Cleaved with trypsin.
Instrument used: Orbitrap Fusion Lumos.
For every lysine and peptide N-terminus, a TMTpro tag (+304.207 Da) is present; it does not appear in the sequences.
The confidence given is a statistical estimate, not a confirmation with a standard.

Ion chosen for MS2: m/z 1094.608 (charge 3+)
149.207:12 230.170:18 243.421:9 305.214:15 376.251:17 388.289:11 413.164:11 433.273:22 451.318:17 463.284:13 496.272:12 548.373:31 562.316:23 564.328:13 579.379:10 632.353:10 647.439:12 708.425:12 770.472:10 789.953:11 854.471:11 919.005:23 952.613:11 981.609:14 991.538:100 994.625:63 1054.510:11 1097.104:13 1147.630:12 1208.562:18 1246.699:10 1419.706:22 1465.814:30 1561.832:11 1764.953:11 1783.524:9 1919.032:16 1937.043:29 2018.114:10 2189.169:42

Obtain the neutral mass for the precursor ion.
The calculation (m/z − 1.00728) × 3 returns 3280.802 Da.

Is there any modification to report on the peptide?
Negative.

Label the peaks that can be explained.
305.214  tag ion
376.251  b1
413.164  int(PGEE)
451.318  y1
463.284  b2
496.272  y6^2
564.328  b3
579.379  y2
708.425  y3
789.953  b9^2
854.471  b10^2
991.538  y6
1147.630  y8
1246.699  y9
1465.814  b8
1764.953  b11
1919.032  b13-H2O
1937.043  b13
2018.114  b14-H2O

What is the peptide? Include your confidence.
ASTPKEQDLEGATVVGVPGEEQK (near certain)

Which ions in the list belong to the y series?
y1, y2, y3, y6, y8 and y9.